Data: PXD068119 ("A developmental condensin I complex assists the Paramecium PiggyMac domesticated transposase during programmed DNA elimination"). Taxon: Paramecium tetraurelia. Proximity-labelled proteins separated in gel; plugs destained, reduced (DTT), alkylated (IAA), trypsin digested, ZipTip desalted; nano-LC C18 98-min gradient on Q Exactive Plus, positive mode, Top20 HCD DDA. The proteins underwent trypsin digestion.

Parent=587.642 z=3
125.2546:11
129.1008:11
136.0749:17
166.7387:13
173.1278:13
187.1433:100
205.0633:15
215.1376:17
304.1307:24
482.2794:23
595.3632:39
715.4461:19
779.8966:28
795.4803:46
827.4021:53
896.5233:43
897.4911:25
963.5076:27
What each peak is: y4 = 482.2794, y5 = 595.3632, y7 = 795.4803, y8 = 896.5233, b2 = 205.0633, b3 = 304.1307
ID: M[+15.9949]GVTNAQFTTVIGHLR, 0.90
PTMs: oxidation on M1; Formula: C76H125N23O23S; Calculated mass: 1759.9039 Da; Bond coverage: 6 of 15; Measured neutral mass: 1759.904 Da; Order taken from the database: M1-G2, T4-F8, T10-V11, G13-R16